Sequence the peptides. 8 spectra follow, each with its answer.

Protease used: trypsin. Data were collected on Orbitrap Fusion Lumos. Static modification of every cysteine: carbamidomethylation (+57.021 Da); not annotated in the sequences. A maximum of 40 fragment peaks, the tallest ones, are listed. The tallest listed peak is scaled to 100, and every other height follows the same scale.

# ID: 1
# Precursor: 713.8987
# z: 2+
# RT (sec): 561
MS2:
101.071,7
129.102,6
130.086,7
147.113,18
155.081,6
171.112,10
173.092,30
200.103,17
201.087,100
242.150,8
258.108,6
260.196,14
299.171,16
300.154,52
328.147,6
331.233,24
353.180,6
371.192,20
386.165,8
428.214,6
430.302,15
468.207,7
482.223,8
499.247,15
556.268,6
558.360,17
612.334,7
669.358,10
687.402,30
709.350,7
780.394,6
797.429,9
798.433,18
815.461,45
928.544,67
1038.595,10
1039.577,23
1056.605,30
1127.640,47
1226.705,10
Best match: AEVAQLQEQVALK (very strong, 99%)
Chemical formula: C62H107N17O21 | Error: +0.1 ppm | Intensity explained: 93% | Precursor neutral mass: 1425.783 Da | Order not shown by the fragments: A1-E2
Annotated peaks: 101.07 is imm. Q, 129.10 is y(1)-H2O, 130.09 is y(1)-NH3, 147.11 is y(1), 171.11 is VA internal, 173.09 is a(2), 200.10 is AQ internal, 201.09 is b(2), 242.15 is QL internal, 258.11 is QE internal, 260.20 is y(2), 299.17 is VAQ internal, 300.15 is b(3), 331.23 is y(3), 353.18 is b(4)-H2O, 371.19 is b(4), 386.17 is QEQ internal, 428.21 is EVAQ internal, 430.30 is y(4), 482.22 is b(5)-NH3, 499.25 is b(5), 558.36 is y(5), 612.33 is b(6), 687.40 is y(6), 798.43 is y(7)-NH3, 815.46 is y(7), 928.54 is y(8), 1038.60 is y(9)-H2O, 1039.58 is y(9)-NH3, 1056.61 is y(9), 1127.64 is y(10), 1226.71 is y(11)

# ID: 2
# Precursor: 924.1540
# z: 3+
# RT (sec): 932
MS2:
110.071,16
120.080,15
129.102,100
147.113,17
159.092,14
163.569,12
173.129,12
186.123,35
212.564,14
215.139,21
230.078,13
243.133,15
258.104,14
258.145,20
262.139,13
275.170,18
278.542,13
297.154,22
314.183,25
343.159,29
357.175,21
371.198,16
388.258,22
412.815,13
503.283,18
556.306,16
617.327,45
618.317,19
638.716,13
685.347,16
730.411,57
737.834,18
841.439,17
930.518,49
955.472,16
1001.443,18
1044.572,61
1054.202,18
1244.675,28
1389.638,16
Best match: GKQEIENLKEEVESLNSLINDLQK (very strong, 99%)
Chemical formula: C118H200N32O44 | Error: +0.2 ppm | Intensity explained: 71% | Precursor neutral mass: 2769.440 Da | Order not shown by the fragments: G1-K2, E4-I5, N7-E13, S14-L15, S17-L18
Annotated peaks: 129.10 is y(1)-H2O, 147.11 is y(1), 186.12 is b(2), 215.14 is EI-CO internal, 230.08 is ND internal, 243.13 is EI internal, 258.15 is y(2)-NH3, 275.17 is y(2), 297.15 is b(3)-NH3, 314.18 is b(3), 343.16 is IND internal, 357.18 is IEN internal, 388.26 is y(3), 503.28 is y(4), 556.31 is b(5), 617.33 is y(5), 685.35 is b(6), 730.41 is y(6), 930.52 is y(8), 955.47 is b(17)-H2O^2, 1044.57 is y(9), 1244.68 is y(11)

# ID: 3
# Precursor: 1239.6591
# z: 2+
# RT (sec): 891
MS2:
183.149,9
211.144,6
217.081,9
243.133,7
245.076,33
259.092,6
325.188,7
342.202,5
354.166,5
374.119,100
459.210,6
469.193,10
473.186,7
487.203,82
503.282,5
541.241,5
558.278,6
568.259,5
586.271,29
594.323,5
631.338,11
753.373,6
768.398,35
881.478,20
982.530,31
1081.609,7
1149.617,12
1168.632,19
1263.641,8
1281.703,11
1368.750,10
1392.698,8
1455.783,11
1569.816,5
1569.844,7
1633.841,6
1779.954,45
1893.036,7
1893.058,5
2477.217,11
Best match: DEELVLPINSSLSVTLHQDQLK (very strong, 99%)
Chemical formula: C108H180N28O38 | Error: +0.9 ppm | Intensity explained: 86% | Precursor neutral mass: 2477.304 Da | Order not shown by the fragments: D1-E2, P7-I8, D19-K22
Annotated peaks: 183.15 is LP-CO internal, 211.14 is LP internal, 217.08 is a(2), 243.13 is EL internal, 245.08 is b(2), 259.09 is EE internal, 325.19 is PIN internal, 342.20 is ELV internal, 374.12 is b(3), 459.21 is a(4), 469.19 is b(4)-H2O, 487.20 is b(4), 503.28 is y(4), 558.28 is a(5), 568.26 is b(5)-H2O, 586.27 is b(5), 631.34 is y(5), 768.40 is y(6), 881.48 is y(7), 982.53 is y(8), 1081.61 is y(9), 1168.63 is y(10), 1281.70 is y(11), 1368.75 is y(12), 1455.78 is y(13), 1569.82 is y(14), 1779.95 is y(16), 1893.04 is y(17)

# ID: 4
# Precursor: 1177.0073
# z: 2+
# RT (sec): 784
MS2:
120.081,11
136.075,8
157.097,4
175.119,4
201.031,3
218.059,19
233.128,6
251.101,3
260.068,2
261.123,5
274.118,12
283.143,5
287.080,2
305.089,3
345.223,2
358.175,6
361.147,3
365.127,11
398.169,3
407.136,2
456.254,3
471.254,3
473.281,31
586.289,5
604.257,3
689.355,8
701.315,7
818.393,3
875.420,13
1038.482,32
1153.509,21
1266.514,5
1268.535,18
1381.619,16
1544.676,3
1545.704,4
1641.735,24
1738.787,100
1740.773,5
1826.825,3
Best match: GCFYSPPYLDDYGETDQGLR (very strong, 99%)
Chemical formula: C104H145N25O36S | Error: -0.2 ppm | Intensity explained: 87% | Precursor neutral mass: 2352.000 Da | Order not shown by the fragments: G1-C2, Y4-S5, T15-D16, G18-L19
Annotated peaks: 120.08 is imm. F, 136.08 is imm. Y, 175.12 is y(1), 218.06 is b(2), 233.13 is PY-CO internal, 251.10 is YS internal, 261.12 is PY internal, 345.22 is y(3), 358.18 is PPY internal, 365.13 is b(3), 398.17 is FYS internal, 456.25 is y(4)-NH3, 473.28 is y(4), 586.29 is PPYLD internal, 604.26 is PYLDD internal, 689.36 is y(6), 701.32 is PPYLDD internal, 818.39 is y(7), 875.42 is y(8), 1038.48 is y(9), 1153.51 is y(10), 1268.54 is y(11), 1381.62 is y(12), 1544.68 is y(13), 1641.74 is y(14), 1738.79 is y(15)

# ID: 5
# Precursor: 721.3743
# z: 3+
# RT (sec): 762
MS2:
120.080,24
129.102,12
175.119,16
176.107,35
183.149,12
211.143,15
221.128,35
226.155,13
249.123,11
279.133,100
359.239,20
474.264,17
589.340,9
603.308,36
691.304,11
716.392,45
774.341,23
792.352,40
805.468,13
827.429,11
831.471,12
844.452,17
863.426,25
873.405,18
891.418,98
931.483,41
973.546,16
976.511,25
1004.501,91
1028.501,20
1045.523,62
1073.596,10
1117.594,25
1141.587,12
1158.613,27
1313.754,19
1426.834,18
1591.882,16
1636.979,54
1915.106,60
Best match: RFEEETVLLNSQLEDAIR (very strong, 99%)
Chemical formula: C93H152N26O33 | Error: -0.2 ppm | Intensity explained: 60% | Precursor neutral mass: 2161.101 Da | Order not shown by the fragments: R1-E5, A16-I17
Annotated peaks: 120.08 is imm. F, 175.12 is y(1), 359.24 is y(3), 474.26 is y(4), 603.31 is y(5), 691.30 is b(5), 716.39 is y(6), 774.34 is b(6)-H2O, 792.35 is b(6), 827.43 is y(7)-NH3, 844.45 is y(7), 863.43 is a(7), 873.41 is b(7)-H2O, 891.42 is b(7), 931.48 is y(8), 976.51 is a(8), 1004.50 is b(8), 1028.50 is y(9)-NH3, 1045.52 is y(9), 1117.59 is b(9), 1141.59 is y(10)-NH3, 1158.61 is y(10)

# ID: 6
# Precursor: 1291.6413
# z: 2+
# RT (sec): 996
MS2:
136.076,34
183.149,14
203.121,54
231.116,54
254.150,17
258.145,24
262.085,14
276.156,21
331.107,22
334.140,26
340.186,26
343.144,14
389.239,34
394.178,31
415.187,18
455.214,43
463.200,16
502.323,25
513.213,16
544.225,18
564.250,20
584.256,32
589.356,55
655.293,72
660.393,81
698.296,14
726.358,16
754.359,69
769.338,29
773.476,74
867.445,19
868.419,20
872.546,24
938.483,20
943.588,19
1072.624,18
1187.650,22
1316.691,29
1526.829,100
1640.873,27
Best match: MVYSTCSLNPIEDEAVIASLLEK (very strong, 99%)
Chemical formula: C112H184N26O39S2 | Error: +1.0 ppm | Intensity explained: 74% | Precursor neutral mass: 2581.268 Da | Order not shown by the fragments: M1-V2, S4-L8, P10-I11, E22-K23
Annotated peaks: 136.08 is imm. Y, 203.12 is a(2), 231.12 is b(2), 258.15 is y(2)-H2O, 262.09 is TC internal, 276.16 is y(2), 340.19 is PIE internal, 389.24 is y(3), 394.18 is b(3), 455.21 is PIED internal, 463.20 is b(4)-H2O, 502.32 is y(4), 564.25 is b(5)-H2O, 584.26 is PIEDE internal, 589.36 is y(5), 655.29 is PIEDEA internal, 660.39 is y(6), 773.48 is y(7), 872.55 is y(8), 943.59 is y(9), 1072.62 is y(10), 1187.65 is y(11), 1316.69 is y(12), 1526.83 is y(14), 1640.87 is y(15)

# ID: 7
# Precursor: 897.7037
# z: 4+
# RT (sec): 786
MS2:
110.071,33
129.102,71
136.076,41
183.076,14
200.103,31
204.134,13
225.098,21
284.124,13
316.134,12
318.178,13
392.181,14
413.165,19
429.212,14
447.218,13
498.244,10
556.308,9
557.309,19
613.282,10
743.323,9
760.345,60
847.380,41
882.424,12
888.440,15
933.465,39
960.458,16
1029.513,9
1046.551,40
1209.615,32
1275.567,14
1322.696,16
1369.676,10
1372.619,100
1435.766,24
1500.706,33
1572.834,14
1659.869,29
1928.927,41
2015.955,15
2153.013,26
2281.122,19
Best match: KAQLDYVDLYLIHSPMSLKPGEELSPTDENGK (very strong, 99%)
Chemical formula: C159H251N39O53S | Error: -0.2 ppm | Intensity explained: 89% | Precursor neutral mass: 3586.786 Da | Order not shown by the fragments: K1-D5, Y6-D8, P15-L18, G21-E23, P26-D28, G31-K32
Annotated peaks: 110.07 is imm. H, 129.10 is y(1)-H2O, 136.08 is imm. Y, 200.10 is AQ internal, 204.13 is y(2), 225.10 is HS internal, 284.12 is PGE internal, 316.13 is SPM internal, 318.18 is y(3), 392.18 is LDY internal, 413.17 is PGEE internal, 429.21 is y(4)-H2O, 447.22 is y(4), 556.31 is b(5), 557.31 is PMSLK internal, 613.28 is PGEELS internal, 743.32 is y(7)-NH3, 760.35 is y(7), 847.38 is y(8), 933.47 is b(8), 960.46 is y(9), 1029.51 is b(9)-NH3, 1046.55 is b(9), 1209.62 is b(10), 1275.57 is y(12), 1322.70 is b(11), 1372.62 is y(13), 1500.71 is y(14), 1572.83 is b(13), 1659.87 is b(14), 1928.93 is y(18), 2015.96 is y(19), 2153.01 is y(20)

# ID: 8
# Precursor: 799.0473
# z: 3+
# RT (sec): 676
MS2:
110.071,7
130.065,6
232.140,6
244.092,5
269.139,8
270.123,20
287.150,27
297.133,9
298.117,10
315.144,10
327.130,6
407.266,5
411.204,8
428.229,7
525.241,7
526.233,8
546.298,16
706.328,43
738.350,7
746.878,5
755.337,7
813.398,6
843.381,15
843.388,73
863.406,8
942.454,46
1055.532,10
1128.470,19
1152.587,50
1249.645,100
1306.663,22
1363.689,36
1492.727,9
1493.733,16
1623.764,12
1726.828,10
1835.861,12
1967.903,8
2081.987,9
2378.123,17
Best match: QWLDQTMEGGPPIVHCSAGVGR (very strong, 99%)
Chemical formula: C102H159N31O32S2 | Error: -0.3 ppm | Intensity explained: 84% | Precursor neutral mass: 2394.120 Da | Order not shown by the fragments: Q1-W2, D4-T6, S17-V20, G21-R22
Annotated peaks: 110.07 is imm. H, 232.14 is y(2), 244.09 is DQ internal, 287.15 is a(2), 297.13 is b(2)-H2O, 298.12 is b(2)-NH3, 315.14 is b(2), 407.27 is PPIV internal, 411.20 is b(3)-NH3, 428.23 is b(3), 525.24 is b(4)-H2O, 526.23 is b(4)-NH3, 546.30 is y(6), 706.33 is y(7), 738.35 is y(15)-NH3^2, 755.34 is b(6)-NH3, 843.39 is y(8), 942.45 is y(9), 1055.53 is y(10), 1128.47 is b(10)-H2O, 1152.59 is y(11), 1249.65 is y(12), 1306.66 is y(13), 1363.69 is y(14), 1492.73 is y(15), 1493.73 is y(15) isotope, 1623.76 is y(16), 1835.86 is y(18)-NH3, 1967.90 is y(19)